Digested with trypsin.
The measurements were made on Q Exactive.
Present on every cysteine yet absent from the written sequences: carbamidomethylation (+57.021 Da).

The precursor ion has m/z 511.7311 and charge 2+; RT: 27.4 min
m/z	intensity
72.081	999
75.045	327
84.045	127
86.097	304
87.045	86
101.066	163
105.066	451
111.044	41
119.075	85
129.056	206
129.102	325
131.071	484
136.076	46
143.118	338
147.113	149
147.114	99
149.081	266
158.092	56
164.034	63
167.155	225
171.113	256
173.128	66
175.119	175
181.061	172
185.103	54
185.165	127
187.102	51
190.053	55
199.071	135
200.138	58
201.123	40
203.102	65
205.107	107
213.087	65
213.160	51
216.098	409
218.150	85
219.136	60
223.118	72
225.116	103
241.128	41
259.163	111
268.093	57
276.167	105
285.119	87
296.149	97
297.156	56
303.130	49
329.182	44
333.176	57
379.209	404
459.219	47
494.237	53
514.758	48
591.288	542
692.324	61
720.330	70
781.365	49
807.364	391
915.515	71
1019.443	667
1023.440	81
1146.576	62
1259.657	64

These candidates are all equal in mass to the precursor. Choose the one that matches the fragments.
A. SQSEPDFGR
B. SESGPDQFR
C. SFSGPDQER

A
Count of matched b and y ions: 9 for A, 1 for B and 1 for C.

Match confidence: secure, 99%
Peak labels:
591.288  y(5)
216.098  b(2)
379.209  y(3)
807.364  y(7)
175.119  y(1)
199.071  b(2)-NH3
84.045  imm. E-H2O
296.149  y(5)(2+)
285.119  b(3)-H2O
720.330  y(6)
158.092  y(1)-NH3
494.237  y(4)
303.130  b(3)